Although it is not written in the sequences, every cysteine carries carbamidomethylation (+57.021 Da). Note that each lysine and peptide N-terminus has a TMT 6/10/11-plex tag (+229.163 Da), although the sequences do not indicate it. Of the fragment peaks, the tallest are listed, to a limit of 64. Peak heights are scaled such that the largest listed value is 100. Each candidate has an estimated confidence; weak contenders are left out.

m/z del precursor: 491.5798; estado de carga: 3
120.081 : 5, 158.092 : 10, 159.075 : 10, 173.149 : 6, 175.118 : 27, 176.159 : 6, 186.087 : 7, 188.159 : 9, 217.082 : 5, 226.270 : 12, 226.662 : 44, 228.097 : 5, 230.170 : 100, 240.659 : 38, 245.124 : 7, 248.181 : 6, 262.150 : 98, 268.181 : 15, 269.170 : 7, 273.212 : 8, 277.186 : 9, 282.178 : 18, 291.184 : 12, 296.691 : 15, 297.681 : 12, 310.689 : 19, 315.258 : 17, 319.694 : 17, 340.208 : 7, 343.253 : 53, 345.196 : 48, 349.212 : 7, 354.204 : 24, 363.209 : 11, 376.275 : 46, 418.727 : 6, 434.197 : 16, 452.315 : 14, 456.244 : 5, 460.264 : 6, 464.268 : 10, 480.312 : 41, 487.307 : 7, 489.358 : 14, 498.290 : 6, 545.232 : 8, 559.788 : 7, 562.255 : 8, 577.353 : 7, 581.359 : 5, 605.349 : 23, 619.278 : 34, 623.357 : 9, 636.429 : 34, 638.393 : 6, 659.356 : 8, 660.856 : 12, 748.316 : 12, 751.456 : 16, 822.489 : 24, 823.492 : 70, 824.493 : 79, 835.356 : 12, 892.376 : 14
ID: LHTGSEGQGDSR
Posterior probability: 99%
Theoretical neutral mass: 1471.7218 Da
Mass error: -2.9 ppm
Explained intensity: 52%
Protein match: Rap1 GTPase-activating protein 2 (RAP1GAP2, Q684P5)
Residues: 570-581
Taxon: Homo sapiens
Order not fixed by the main ion series: G9-D10
Peak labels:
mz,ion
175.118,y1
262.150,y2
434.197,y4
562.255,y5
619.278,y6
748.316,y7
835.356,y8
892.376,y9
343.253,b1
480.312,b2
240.659,b2^2
581.359,b3
291.184,b3^2
319.694,b4^2
363.209,b5^2
456.244,b7^2
158.092,y1-NH3
245.124,y2-NH3
545.232,y5-NH3
282.178,b3-H2O^2
310.689,b4-H2O^2
354.204,b5-H2O^2
418.727,b6-H2O^2
315.258,a1
452.315,a2
159.075,int TG
186.087,int GQ
217.082,int SE
230.170,intact tag

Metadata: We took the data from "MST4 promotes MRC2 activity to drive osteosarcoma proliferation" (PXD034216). Sample from Homo sapiens. Sample conditions: strain: SaOS-2; material: osteosarcoma cells; tmt mix: MST4 overexpression and empty vector control, three replicates each. Peptides were generated by digestion with trypsin. MS2 spectra: HCD, acquired on Orbitrap Fusion.